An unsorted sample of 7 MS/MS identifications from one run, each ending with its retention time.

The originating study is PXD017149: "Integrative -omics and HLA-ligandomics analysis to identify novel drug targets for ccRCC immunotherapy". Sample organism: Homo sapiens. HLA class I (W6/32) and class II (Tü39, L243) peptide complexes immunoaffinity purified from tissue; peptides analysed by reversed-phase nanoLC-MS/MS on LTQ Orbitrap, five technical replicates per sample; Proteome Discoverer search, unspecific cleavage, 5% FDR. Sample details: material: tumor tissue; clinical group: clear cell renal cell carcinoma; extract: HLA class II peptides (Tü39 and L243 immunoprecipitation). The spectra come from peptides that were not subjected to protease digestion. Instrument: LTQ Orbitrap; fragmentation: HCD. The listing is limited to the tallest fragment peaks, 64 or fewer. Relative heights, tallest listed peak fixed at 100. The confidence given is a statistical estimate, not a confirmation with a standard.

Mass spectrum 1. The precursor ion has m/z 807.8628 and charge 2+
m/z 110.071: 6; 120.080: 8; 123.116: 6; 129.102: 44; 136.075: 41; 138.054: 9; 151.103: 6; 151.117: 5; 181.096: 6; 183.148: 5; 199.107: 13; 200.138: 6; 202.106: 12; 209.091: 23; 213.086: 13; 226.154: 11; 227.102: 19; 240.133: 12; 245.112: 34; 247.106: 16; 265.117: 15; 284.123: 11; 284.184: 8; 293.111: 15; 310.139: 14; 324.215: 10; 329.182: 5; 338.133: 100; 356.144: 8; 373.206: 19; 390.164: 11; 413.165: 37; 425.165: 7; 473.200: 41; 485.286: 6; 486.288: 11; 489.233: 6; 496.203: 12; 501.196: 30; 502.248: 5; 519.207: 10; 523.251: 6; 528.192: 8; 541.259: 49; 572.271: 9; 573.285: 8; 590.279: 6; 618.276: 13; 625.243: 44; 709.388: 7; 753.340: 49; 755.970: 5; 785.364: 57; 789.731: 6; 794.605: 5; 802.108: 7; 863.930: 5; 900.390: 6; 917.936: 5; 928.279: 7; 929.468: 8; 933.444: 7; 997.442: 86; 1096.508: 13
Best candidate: EPEYVPDPDAEKPE - 0.99
Identified fragments:
338.133	b3-H2O
997.442	y9
785.364	y7
541.259	PDAEK internal
625.243	PDPDAE internal
136.075	Y immonium
413.165	PDAE internal
245.112	y2
501.196	b4-H2O
209.091	b2-H2O
227.102	b2
373.206	y3
293.111	EY internal
265.117	EY-CO internal
310.139	PDP internal
1096.508	y10
618.276	b5
199.107	a2
213.086	PD internal
496.203	PDPDA internal
284.123	PDA internal
226.154	KP internal
390.164	PEY internal
519.207	b4
356.144	b3
573.285	y5
425.165	PDPD internal
900.390	y8
489.233	PEYV internal
590.279	a5
502.248	y4
329.182	AEK internal
Eluted at 49.8 min

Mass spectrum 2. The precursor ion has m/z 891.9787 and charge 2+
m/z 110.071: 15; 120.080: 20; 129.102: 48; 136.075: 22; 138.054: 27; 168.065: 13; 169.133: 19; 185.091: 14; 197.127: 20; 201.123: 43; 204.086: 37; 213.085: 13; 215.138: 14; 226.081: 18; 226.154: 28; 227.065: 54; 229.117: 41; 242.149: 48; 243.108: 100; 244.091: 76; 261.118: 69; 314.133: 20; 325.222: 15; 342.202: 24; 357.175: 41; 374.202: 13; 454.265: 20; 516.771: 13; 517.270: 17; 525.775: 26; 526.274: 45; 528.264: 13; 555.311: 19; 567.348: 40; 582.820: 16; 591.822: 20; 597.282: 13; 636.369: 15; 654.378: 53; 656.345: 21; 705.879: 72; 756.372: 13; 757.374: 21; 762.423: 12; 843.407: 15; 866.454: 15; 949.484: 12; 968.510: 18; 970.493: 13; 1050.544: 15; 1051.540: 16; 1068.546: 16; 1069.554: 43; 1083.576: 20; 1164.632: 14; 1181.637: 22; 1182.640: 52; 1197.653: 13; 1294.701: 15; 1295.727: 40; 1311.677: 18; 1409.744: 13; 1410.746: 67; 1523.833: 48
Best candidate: VPKEISPDTTLLDLQN - 0.99
Identified fragments:
243.108	y2-H2O
244.091	y2-NH3
261.118	y2
654.378	b6
357.175	y3-NH3
567.348	b5
525.775	b10-H2O++
342.202	LLD internal
1181.637	b11
197.127	b2
314.133	PDT internal
454.265	b4
169.133	a2
555.311	PKEIS internal
1311.677	y12-H2O
1051.540	b10-H2O isotope
1068.546	b10
325.222	b3
866.454	b8
1050.544	b10-H2O
636.369	b6-H2O
1409.744	b13
374.202	y3
528.264	PDTTL internal
Eluted at 71.3 min

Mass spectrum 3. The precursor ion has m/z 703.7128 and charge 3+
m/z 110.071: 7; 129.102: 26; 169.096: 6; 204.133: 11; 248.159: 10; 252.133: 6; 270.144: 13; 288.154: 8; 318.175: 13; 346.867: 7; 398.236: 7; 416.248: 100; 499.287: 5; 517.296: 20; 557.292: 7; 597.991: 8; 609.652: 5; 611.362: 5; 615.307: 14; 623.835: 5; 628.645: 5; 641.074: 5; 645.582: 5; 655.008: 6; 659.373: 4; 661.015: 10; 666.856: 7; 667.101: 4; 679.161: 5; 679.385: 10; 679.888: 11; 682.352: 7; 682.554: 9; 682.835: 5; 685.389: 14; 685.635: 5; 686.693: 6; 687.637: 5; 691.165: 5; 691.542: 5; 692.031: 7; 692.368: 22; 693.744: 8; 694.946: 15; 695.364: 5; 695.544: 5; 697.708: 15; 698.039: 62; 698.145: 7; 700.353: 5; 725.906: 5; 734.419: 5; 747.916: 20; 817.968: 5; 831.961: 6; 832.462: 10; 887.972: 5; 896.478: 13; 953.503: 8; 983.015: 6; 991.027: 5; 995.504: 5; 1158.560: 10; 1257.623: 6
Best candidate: QRTPKIQVYSRHPAENGK - 0.99
Identified fragments:
698.039	precursor-NH3+++
129.102	y1-H2O
747.916	b12++
697.708	precursor-H2O+++
615.307	y6
896.478	b15++
318.175	y3
679.888	b11++ isotope
204.133	y2
679.385	b11++
832.462	b14++ isotope
1158.560	y10
953.503	b16++
110.071	H immonium
1257.623	y11
831.961	b14++
611.362	b5
991.027	y17++
887.972	b15-NH3++
995.504	y9
Eluted at 27.9 min

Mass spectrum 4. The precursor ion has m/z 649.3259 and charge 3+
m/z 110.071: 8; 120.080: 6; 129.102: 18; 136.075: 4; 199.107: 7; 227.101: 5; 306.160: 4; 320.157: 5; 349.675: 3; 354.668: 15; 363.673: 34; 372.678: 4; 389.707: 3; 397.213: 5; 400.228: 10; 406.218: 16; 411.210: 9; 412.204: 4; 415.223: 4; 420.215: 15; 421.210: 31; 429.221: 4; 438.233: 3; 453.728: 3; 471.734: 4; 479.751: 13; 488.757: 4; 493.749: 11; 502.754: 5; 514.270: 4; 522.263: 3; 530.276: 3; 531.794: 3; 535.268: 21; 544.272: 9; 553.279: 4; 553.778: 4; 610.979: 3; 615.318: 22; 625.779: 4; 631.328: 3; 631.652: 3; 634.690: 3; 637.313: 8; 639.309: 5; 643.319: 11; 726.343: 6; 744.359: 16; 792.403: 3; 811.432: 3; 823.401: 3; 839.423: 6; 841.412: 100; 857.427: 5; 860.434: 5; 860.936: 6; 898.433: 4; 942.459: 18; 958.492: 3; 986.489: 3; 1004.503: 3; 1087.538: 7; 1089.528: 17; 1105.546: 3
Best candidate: EPHRHSIFTPETNPRAG - 0.99
Identified fragments:
841.412	y8
363.673	b6-H2O++
421.210	y8++
615.318	y6
942.459	y9
1089.528	y10
420.215	b7-H2O++
643.319	precursor-H2O+++
493.749	b8-H2O++
400.228	y4
544.272	b9-H2O++
110.071	H immonium
199.107	a2
1087.538	b9-H2O
860.936	y15++ isotope
726.343	b6-H2O
839.423	b7-H2O
120.080	F immonium
227.101	b2
639.309	b5-H2O
502.754	b8++
860.434	y15++
320.157	b5-H2O++
857.427	b7
429.221	b7++
514.270	y5
372.678	b6++
412.204	y8-H2O++
553.778	b9++ isotope
553.279	b9++
471.734	y9++
1004.503	b8
986.489	b8-H2O
823.401	y8-H2O
1105.546	b9
Eluted at 35.4 min

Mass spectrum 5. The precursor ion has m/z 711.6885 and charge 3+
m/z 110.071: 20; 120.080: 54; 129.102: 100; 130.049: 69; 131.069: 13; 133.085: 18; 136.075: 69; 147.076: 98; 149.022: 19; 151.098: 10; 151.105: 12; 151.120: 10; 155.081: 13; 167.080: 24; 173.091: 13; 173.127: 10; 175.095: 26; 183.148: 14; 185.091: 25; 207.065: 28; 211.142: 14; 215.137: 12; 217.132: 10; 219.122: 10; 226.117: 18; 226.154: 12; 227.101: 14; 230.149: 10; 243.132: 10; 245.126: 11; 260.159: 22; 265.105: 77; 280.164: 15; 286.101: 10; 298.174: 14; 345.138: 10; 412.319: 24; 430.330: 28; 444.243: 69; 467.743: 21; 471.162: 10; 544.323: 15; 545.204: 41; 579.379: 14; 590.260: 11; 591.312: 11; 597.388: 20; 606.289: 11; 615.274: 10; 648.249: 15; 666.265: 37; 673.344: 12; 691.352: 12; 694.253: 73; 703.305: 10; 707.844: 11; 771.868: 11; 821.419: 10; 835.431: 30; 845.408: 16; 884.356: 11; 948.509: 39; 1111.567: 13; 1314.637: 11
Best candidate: KTPQGPPEIYSDTQFPSLQ - 0.99
Identified fragments:
147.076	y1
444.243	y4
130.049	y1-NH3
136.075	Y immonium
120.080	F immonium
948.509	b9
835.431	b8
260.159	y2
845.408	b15++
280.164	PSL-H2O internal
298.174	PSL internal
1111.567	b10
591.312	y5
771.868	b14++
707.844	b13++
606.289	PQGPPE internal
243.132	y2-NH3
230.149	b2
345.138	DTQ internal
Eluted at 70.8 min

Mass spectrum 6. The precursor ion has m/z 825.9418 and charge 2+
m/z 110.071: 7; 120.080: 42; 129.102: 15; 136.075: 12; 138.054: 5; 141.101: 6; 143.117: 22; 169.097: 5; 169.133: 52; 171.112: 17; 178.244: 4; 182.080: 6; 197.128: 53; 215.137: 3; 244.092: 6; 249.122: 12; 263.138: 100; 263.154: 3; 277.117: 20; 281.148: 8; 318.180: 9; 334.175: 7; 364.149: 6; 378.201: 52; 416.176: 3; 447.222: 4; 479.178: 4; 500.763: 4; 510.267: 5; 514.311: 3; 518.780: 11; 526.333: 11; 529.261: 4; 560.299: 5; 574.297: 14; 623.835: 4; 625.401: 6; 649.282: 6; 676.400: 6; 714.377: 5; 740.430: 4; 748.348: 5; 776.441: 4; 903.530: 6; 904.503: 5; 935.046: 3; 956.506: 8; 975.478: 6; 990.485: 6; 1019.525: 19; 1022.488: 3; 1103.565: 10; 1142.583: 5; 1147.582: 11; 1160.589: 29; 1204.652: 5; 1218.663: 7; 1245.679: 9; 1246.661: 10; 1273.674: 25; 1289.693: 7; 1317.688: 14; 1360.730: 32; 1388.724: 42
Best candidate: AVFESDVNLKGIPVY - 0.99
Identified fragments:
263.138	y2-H2O
378.201	y3
120.080	F immonium
1160.589	b11
1273.674	b12
143.117	a2
171.112	b2
136.075	Y immonium
1103.565	b10
1245.679	a12
318.180	b3
281.148	y2
676.400	y6
975.478	b9
649.282	b6
182.080	y1
903.530	y8
364.149	FES internal
748.348	b7
1204.652	y11
1142.583	b11-H2O
447.222	b4
479.178	FESD internal
416.176	SDVN internal
Eluted at 77.4 min

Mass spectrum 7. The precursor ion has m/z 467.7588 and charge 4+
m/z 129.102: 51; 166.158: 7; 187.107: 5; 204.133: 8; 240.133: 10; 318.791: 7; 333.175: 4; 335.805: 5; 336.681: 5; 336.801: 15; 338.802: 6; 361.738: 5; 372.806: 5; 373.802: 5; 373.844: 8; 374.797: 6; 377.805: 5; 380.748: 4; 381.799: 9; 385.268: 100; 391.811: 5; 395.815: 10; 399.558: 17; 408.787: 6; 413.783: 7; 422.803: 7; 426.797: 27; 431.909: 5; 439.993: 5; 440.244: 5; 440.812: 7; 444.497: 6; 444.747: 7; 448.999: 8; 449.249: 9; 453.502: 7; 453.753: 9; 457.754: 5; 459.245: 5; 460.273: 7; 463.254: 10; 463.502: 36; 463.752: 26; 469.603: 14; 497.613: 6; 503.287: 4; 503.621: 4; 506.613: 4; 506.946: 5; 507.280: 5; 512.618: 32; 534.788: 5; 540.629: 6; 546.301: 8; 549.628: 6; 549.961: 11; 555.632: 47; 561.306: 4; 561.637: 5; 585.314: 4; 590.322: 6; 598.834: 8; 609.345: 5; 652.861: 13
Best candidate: PPRERRFEKPLEEKG - 0.99
Identified fragments:
555.632	b13+++
463.502	precursor-NH3++++
512.618	b12+++
463.752	precursor-NH3++++ isotope
399.558	b9+++
469.603	b11+++
463.254	precursor-H2O++++
598.834	b9++
204.133	y2
460.273	RRF internal
590.322	b9-NH3++
336.681	y6++
534.788	b8++
187.107	y2-NH3
431.909	b10+++
333.175	y3
Eluted at 27.5 min